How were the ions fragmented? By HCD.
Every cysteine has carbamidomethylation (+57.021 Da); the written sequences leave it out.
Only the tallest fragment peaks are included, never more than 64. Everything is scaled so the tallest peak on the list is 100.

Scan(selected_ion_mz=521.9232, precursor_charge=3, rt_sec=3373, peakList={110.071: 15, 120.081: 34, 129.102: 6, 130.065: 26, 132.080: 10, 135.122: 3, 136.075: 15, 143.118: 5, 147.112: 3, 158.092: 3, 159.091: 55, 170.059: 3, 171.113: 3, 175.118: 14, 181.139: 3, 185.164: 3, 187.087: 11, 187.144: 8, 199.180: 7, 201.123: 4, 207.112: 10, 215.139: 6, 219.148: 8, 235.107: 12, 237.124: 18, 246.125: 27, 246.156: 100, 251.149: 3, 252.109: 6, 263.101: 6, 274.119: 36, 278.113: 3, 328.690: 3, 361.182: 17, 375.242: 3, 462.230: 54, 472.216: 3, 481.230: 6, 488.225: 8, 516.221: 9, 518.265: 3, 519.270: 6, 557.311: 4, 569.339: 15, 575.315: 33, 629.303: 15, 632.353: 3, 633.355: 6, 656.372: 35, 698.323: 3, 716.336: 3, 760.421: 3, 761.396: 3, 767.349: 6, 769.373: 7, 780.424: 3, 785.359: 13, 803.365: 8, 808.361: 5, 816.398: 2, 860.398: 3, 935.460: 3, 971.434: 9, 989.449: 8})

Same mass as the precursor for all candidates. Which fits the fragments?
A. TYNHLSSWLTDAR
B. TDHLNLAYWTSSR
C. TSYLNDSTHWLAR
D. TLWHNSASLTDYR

TYNHLSSWLTDAR, candidate A.

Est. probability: 0.99
Matched peaks: 175.118 = y1, 246.156 = y2, 361.182 = y3, 462.230 = y4, 575.315 = y5, 761.396 = y6, 935.460 = y8, 516.221 = b4, 629.303 = b5, 716.336 = b6, 803.365 = b7, 989.449 = b8, 158.092 = y1-NH3, 557.311 = y5-H2O, 698.323 = b6-H2O, 785.359 = b7-H2O, 971.434 = b8-H2O, 237.124 = a2, 488.225 = a4, 187.144 = int(LT-CO), 201.123 = int(LS), 215.139 = int(LT), 246.125 = int(SW-CO), 251.149 = int(HL), 252.109 = int(NH), 274.119 = int(SW), 278.113 = int(YN), 110.071 = immonium H, 136.075 = immonium Y, 159.091 = immonium W